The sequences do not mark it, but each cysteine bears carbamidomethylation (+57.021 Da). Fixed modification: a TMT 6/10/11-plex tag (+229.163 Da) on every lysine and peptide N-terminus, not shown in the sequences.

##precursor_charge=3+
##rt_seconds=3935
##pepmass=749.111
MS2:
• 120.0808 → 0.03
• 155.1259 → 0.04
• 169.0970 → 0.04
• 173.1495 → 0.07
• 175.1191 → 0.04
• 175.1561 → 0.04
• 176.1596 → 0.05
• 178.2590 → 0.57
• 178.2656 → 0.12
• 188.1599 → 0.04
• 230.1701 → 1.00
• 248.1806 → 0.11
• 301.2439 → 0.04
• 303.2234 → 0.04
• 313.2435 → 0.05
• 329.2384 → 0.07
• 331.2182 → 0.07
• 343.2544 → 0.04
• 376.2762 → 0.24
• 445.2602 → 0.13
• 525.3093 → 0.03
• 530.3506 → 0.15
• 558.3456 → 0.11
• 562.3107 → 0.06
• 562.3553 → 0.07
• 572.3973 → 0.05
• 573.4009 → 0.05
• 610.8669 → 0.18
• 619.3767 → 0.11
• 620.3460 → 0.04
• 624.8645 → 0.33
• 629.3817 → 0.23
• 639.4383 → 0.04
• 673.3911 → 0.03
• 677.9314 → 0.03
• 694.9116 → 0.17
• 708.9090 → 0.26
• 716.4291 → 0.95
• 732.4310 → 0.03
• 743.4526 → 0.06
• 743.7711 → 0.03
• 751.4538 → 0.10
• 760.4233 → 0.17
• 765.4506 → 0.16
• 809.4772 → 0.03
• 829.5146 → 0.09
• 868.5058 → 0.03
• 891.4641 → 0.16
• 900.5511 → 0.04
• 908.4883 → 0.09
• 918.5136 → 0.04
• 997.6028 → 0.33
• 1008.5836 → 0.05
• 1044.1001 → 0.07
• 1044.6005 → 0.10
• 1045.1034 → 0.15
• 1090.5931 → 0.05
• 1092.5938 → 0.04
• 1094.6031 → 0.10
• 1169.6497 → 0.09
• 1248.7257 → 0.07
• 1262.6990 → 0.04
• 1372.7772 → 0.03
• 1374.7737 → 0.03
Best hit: TNLAMMKPALPGWK (99%)
Mods: only the fixed ones | Formula: C95[13C]12H176N21[15N]3O23S2 | Monoisotopic mass: 2244.3095 Da | Measured neutral mass: 2244.311 Da | Stretches of unproven order: none
Peaks accounted for: 169.0970 (internal-PA) | 230.1701 (cleaved tag) | 303.2234 (a1) | 331.2182 (b1) | 376.2762 (y1) | 445.2602 (b2) | 530.3506 (a3) | 558.3456 (b3) | 562.3553 (y2) | 619.3767 (y3) | 620.3460 (internal-MMK) | 624.8645 (b7^2) | 629.3817 (b4) | 639.4383 (internal-KPAL) | 673.3911 (b8^2) | 677.9314 (y8^2) | 708.9090 (b9^2) | 716.4291 (y4) | 732.4310 (a5) | 743.4526 (y9^2) | 760.4233 (b5) | 765.4506 (b10^2) | 829.5146 (y5) | 891.4641 (b6) | 900.5511 (y6) | 997.6028 (y7) | 1248.7257 (b7)

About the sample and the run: Biological source: Cricetulus griseus. Recorded for this sample: tmt channels: CHO-K1-IgG cells, CHL-YN-IgG cells, lung tissue (triplicates); fraction: 23. The proteins were cleaved with trypsin. Spectra from Orbitrap Fusion Lumos, fragmentation method HCD.